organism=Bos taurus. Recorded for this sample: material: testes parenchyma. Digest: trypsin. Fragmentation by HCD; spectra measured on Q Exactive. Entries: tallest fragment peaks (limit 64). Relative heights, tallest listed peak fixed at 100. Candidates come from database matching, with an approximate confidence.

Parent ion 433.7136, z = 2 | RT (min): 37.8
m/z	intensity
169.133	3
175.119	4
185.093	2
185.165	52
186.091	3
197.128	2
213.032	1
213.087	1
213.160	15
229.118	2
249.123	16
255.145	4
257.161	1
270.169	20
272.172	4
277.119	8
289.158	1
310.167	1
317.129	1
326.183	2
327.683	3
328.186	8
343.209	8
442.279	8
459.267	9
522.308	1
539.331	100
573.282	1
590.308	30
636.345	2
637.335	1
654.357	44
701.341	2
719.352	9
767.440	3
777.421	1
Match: FEMGQVR (99%)
Elemental formula: C37H59N11O11S; Theoretical neutral mass: 865.4116 Da; Error: +1.2 ppm; Share of listed intensity explained: 22%; Bond coverage: 4 of 6; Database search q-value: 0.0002; Protein: Procollagen-lysine,2-oxoglutarate 5-dioxygenase 1 (PLOD1, O77588); Organism: Bos taurus; Precursor neutral mass: 865.413 Da; Order not shown by the fragments: G4-V6
Identified fragments: 175.12 is y1, 459.27 is y4, 590.31 is y5, 719.35 is y6, 277.12 is b2, 257.16 is y2-NH3, 573.28 is y5-NH3, 701.34 is y6-H2O, 249.12 is a2, 317.13 is int MGQ
Probably mixed in: VIDPVAPR (2+), giving 213.16 is b2, 272.17 is y2, 328.19 is b3, 343.21 is y3, 442.28 is y4, 539.33 is y5, 654.36 is y6, 767.44 is y7